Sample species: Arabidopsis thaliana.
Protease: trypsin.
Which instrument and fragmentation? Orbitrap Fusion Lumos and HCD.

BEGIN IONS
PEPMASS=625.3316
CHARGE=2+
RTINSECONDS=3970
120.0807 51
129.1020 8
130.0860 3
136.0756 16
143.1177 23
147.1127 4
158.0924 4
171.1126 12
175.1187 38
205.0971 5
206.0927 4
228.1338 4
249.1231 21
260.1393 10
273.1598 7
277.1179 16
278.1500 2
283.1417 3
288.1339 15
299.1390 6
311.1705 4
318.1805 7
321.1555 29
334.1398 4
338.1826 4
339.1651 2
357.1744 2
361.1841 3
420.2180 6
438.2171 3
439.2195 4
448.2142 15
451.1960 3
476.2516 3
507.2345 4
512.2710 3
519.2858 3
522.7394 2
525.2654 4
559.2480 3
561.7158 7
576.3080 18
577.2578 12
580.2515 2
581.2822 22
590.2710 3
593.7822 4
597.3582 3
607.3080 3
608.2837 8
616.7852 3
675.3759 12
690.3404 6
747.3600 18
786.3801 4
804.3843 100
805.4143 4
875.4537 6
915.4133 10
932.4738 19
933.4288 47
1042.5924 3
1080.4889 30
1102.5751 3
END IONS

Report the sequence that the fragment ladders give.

For precursor m/z 625.3316 and charge 2+: neutral mass 1248.649 Da.

y ladder, read from the C-terminal end, beginning with water plus a proton (19.018):
y1 175.1187: +156.1009 = R
y? 420.2180: +245.0993 = perhaps M + N (order unknown)
y? 519.2858: +99.0678 = V
y? 576.3080: +57.0222 = G
y? 675.3759: +99.0679 = V
y? 875.4537: +200.0778 = perhaps A + E (order unknown)
y? 932.4738: +57.0201 = G
y? 1102.5751: +170.1013 = perhaps A + V, or G + L/I (order unknown)
Subtract the last y ion from the whole peptide (MH+): 147.08 = F

b-ion series, N-terminus onward, starting at 1.007 (a proton):
b2 205.0971: +204.0898 = perhaps F + G (order unknown)
b3 318.1805: +113.0834 = L/I

Between the cleavages of b 205.0971 and y 1102.5751, by the precursor mass: 57.01 = G

From these steps alone: FGLG<gap 200.0778>VGV<gap 245.0993>R. Each L may be isoleucine.

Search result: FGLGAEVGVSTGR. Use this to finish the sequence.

AE weighs 200.080, for the gap of 200.0778.
STG weighs 245.101, for the gap of 245.0993.
Whole peptide: calculated 1248.646 Da, measured 1248.649.

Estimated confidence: confident
Fragment assignments:
| m/z | ion |
|---|---|
| 120.0807 | imm. F |
| 175.1187 | y1 |
| 932.4738 | y10 |
| 576.3080 | y6 |
| 675.3759 | y7 |
| 318.1805 | b3 |
| 875.4537 | y9 |
| 420.2180 | y4 |
| 205.0971 | b2 |
| 228.1338 | int. GLG |
| 158.0924 | y1-NH3 |
| 519.2858 | y5 |
| 1102.5751 | y12 |
| 357.1744 | int. GAEV |
Probable second peptide in the scan: GIFEGGLESADR (2+, m/z 625.80): b2 171.1126, y3 361.1841, y4 448.2142, y5 577.2578, y6 690.3404, y7 747.3600, y8 804.3843, y9 933.4288, y10 1080.4889